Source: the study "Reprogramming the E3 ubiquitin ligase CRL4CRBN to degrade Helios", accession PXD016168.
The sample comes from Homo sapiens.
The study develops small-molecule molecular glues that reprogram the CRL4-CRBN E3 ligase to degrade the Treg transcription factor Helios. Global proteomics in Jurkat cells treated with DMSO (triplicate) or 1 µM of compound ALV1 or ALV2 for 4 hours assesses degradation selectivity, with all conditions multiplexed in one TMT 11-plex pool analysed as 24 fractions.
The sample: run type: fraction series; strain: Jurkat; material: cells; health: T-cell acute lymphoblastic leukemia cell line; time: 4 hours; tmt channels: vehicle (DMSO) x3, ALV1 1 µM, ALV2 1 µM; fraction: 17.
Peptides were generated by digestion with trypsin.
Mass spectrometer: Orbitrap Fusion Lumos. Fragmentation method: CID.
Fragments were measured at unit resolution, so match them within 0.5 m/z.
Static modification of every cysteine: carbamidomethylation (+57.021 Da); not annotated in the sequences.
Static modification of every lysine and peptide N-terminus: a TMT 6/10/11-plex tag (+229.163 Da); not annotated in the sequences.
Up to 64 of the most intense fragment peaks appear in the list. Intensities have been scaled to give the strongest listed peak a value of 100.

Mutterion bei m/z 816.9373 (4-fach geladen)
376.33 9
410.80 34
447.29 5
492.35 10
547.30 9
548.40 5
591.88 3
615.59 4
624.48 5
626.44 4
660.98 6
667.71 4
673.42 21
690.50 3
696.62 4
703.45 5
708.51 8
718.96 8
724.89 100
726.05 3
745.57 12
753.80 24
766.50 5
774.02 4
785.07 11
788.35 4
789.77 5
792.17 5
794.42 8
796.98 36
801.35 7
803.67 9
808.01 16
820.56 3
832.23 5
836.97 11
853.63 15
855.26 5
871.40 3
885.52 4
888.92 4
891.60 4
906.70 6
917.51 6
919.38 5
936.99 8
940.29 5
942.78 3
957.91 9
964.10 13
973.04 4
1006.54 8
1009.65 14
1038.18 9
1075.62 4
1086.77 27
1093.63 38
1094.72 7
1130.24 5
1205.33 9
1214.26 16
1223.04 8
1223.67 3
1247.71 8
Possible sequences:
- YVPNSTDSPGPSQISNAAVQTTPPHLK 99%
Modifications: only the fixed ones | Matched intensity: 66% | Bond coverage: 14 of 26 | Protein: Histone-lysine N-methyltransferase 2A (KMT2A, Q03164) | Protein's organism: Homo sapiens | Neutral mass: 3263.720 Da
Fragment ions:
376.33 → y1
410.80 → y5²⁺
492.35 → b2
547.30 → b8²⁺
626.44 → y3
660.98 → y10²⁺
703.45 → b4
724.89 → y19³⁺
753.80 → y20³⁺ or y12²⁺
796.98 → y13²⁺
820.56 → y5
836.97 → b14²⁺
853.63 → y14²⁺
891.60 → b6
917.51 → y15²⁺
964.10 → b17-H2O²⁺
973.04 → b17²⁺
1006.54 → b7
1009.65 → y17²⁺
1038.18 → y18²⁺
1075.62 → b8-H2O
1086.77 → y19²⁺
1093.63 → b8
1094.72 → b8+i
1130.24 → y20²⁺
1214.26 → b22-H2O²⁺
1223.04 → b22²⁺
1247.71 → b10